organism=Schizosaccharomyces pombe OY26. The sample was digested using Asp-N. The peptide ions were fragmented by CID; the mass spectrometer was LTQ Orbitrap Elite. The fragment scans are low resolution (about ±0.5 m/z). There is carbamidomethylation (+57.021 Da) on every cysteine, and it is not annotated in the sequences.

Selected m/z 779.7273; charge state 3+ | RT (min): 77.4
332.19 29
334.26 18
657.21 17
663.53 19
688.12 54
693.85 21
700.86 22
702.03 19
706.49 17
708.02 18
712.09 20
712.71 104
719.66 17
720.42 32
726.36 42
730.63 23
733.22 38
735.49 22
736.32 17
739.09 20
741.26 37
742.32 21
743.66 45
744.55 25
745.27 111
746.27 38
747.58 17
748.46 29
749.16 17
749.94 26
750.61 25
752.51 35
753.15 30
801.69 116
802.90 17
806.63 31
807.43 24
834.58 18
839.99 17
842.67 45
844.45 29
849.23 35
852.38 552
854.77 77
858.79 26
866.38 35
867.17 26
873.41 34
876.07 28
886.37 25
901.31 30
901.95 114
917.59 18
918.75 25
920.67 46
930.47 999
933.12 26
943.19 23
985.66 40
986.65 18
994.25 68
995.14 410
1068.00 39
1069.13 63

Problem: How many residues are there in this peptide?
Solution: It contains 21 residues.

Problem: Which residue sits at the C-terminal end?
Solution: Alanine, symbol A.

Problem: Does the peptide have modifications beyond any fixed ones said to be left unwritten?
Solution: Modifications to report: none.

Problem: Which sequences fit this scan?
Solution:
- DSFEGVTLNPVMRRKPGFESA [very strong]

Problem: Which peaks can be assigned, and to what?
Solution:
* 745.27 = y13^2
* 801.69 = y14^2 +L
* 852.38 = y15^2 +T
* 901.95 = y16^2 +V
* 930.47 = y17^2 +G
* 712.71 = y19^3 +FE
* 943.19 = b17^2
* 873.41 = y8-H2O
* 332.19 = b3-H2O

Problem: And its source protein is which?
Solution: UDP-glucose:glycoprotein glucosyltransferase (gpt1, Q09140), residues 1105 to 1125.

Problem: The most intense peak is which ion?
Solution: m/z: 930.47 | Ion: y17^2 | Description: the last 17 residues (GVTLNPVMRRKPGFESA), charge 2+

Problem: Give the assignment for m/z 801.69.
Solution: m/z: 801.69 | Ion: y14^2 | Description: the last 14 residues (LNPVMRRKPGFESA), charge 2+